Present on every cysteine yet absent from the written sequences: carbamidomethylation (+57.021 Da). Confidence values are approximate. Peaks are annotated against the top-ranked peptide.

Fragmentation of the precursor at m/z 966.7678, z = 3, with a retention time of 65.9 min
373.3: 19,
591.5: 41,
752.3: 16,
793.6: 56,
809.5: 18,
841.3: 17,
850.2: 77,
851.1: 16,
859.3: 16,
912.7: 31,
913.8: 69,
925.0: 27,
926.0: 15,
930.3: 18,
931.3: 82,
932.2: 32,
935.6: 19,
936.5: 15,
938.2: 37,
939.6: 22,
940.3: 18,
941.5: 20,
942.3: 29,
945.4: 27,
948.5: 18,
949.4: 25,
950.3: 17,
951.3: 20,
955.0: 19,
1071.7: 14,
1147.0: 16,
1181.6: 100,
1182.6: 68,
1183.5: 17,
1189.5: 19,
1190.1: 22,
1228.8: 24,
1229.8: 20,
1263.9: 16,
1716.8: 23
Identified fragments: 373.3 = y3; 591.5 = y9++; 752.3 = b15++; 793.6 = b16-H2O++; 850.2 = b17-H2O++; 859.3 = b17++; 955.0 = b19-H2O++; 1071.7 = y19++; 1181.6 = y9; 1182.6 = y9 13C; 1189.5 = b22++; 1716.8 = b17
Proposed sequence: EPTEEVAGGSEGCQATLPICQYFPEK at M+1
Estimated probability: 0.35
Close rivals: EPTEEVAGGSEGCQ(+0.98)ATLPICQYFPEK [0.10]; EPTEEVAGGSEGCQATLPICQ(+0.98)YFPEK [0.05]
Neutral mass: 2897.282 Da (M+1 peak)

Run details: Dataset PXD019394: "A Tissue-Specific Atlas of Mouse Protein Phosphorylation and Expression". Source species: Mus musculus. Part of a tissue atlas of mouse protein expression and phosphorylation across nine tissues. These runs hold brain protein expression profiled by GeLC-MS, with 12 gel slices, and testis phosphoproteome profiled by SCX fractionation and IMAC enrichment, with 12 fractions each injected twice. Experimental condition: run type: fraction series; material: brain; extract: whole proteome, in-gel tryptic digest; fraction: 6. The sample was digested using trypsin. Tandem mass spectra were obtained on LTQ Orbitrap by means of CID fragmentation. Low-resolution MS/MS; allow 0.5 m/z on fragment masses.